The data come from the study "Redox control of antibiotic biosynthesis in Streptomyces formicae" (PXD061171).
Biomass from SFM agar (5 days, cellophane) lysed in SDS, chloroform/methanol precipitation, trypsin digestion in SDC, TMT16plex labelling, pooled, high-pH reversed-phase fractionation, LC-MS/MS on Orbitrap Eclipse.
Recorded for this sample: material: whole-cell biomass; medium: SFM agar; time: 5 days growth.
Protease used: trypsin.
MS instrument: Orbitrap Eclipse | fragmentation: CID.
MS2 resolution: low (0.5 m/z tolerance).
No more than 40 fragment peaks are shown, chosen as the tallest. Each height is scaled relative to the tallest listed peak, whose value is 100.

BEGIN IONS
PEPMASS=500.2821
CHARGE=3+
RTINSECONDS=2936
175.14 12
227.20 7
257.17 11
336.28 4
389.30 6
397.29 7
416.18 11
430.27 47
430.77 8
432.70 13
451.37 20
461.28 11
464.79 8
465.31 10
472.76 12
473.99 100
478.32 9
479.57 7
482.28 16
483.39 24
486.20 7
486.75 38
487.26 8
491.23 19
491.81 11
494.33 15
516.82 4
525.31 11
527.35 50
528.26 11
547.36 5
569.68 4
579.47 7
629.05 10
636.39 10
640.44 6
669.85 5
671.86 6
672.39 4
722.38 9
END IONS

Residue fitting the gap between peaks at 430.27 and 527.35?
Spacing 97.08 -> proline (P), residue mass 97.05.

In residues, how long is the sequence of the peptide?
Residues: 11.

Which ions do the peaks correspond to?
mz,ion
175.14,y1 +R
430.27,y4 +IAA
527.35,y5 +P
640.44,y6 +L
389.30,y7^2 +H
547.36,y10^2 +NSD
722.38,b4
486.75,b6^2 +HL
579.47,a3
494.33,parent-H2O^3
528.26,y5 13C

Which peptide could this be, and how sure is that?
(tmtpro)-TNSDHLPIAAR 99%

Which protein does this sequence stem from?
Putative membrane protein (KY5_2251c, A0A291Q6C3), residues 327 to 337.

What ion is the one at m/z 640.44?
m/z 640.44, ion y6, the last 6 residues (LPIAAR), charge 1+.

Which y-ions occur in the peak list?
y1, y4, y5, y6, y7 and y10.

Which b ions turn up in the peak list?
b4 and b6.